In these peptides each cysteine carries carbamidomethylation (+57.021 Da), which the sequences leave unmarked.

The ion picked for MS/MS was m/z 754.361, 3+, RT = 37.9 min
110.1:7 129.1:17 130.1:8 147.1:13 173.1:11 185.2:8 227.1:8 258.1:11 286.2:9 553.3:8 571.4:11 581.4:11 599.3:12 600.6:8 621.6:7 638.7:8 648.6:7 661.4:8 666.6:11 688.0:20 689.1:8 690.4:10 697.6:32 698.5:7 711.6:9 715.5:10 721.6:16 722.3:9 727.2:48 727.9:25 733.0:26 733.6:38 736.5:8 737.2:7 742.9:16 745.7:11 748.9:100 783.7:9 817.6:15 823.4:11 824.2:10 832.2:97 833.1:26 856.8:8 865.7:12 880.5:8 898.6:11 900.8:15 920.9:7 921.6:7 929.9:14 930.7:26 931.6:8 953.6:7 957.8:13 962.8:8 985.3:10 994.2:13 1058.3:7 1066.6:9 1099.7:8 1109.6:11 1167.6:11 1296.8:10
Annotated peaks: y13++ at 832.2 | b12-H2O++ at 727.2 | y16+++ at 688.0 | y1-H2O at 129.1 | y14++ at 900.8 | b15++ at 929.9 | b16++ at 994.2 | y15++ at 957.8 | y1 at 147.1 | b5 at 599.3 | b14++ at 865.7 | y2-NH3 at 258.1 | a2 at 173.1 | y12++ at 783.7 | y17+++ at 711.6 | y17++ at 1066.6 | b12++ at 736.5 | y5 at 661.4 | y15+++ at 638.7 | y9 at 1099.7 | b10-H2O++ at 621.6 | imm H at 110.1 | b15-H2O++ at 920.9
First choice: EAM[Oxidation]NHPYFRPVLEEEQQK (99%)
PTMs: oxidation on M3
Explained intensity: 39%
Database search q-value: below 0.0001
Protein match: non-specific serine/threonine protein kinase (TGME49_263070, S8GMD6)
Protein positions: 511-528
Organism: Toxoplasma gondii
Observed mass: 2260.061 Da

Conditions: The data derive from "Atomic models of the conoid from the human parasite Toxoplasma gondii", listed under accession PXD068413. Derived from Toxoplasma gondii. Isolated conoid preparation run on 12% Bis-Tris SDS-PAGE, lanes cut into three sections and pooled, in-gel trypsin digestion; 2 h gradient on C18 CSH nanocolumn, Orbitrap Eclipse OT-IT-HCD. Protein digestion was performed with trypsin. MS instrument: Orbitrap Eclipse. Fragments were measured at unit resolution, so match them within 0.5 m/z.